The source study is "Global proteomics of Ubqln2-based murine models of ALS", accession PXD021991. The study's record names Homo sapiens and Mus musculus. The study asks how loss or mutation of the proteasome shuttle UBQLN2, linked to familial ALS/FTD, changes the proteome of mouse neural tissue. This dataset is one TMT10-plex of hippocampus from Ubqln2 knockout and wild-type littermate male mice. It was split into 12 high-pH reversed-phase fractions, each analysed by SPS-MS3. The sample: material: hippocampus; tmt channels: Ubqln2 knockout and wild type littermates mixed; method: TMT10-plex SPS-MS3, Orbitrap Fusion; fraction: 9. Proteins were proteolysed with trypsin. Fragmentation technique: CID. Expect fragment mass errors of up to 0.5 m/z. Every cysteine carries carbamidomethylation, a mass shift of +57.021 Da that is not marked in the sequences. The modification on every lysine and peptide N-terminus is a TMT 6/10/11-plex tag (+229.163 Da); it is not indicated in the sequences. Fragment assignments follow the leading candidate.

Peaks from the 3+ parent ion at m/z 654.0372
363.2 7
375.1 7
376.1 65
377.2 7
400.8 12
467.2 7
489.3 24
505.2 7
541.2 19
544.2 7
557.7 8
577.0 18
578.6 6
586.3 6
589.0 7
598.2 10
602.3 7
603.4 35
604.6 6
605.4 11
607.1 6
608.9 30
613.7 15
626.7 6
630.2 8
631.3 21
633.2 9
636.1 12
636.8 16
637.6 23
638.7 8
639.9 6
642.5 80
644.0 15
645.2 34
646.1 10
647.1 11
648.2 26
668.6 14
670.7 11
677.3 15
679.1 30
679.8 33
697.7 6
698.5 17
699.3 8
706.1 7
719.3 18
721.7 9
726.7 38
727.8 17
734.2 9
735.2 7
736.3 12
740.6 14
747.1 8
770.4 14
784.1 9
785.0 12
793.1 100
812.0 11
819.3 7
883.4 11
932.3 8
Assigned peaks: 376.1 = y1+ | 489.3 = y2+ | 603.4 = y3+ | 734.2 = y4+ | 544.2 = b3+ | 770.4 = b5+ | 883.4 = b6+ | 613.7 = b9++ | 679.8 = b10++ | 736.3 = b11++ | 793.1 = b12++ | 586.3 = y3-NH3+ | 648.2 = p-H2O+++ | 377.2 = y1+ M+1 | 604.6 = y3+ M+1
Assignment: AENLLLDNNMNIK (prob. 99%)
Modifications: only the fixed ones; Theoretical neutral mass: 1959.0865 Da; Mass error: +1.7 ppm; Precursor neutral mass: 1959.090 Da; Order taken from the database: A1-N3, D7-N9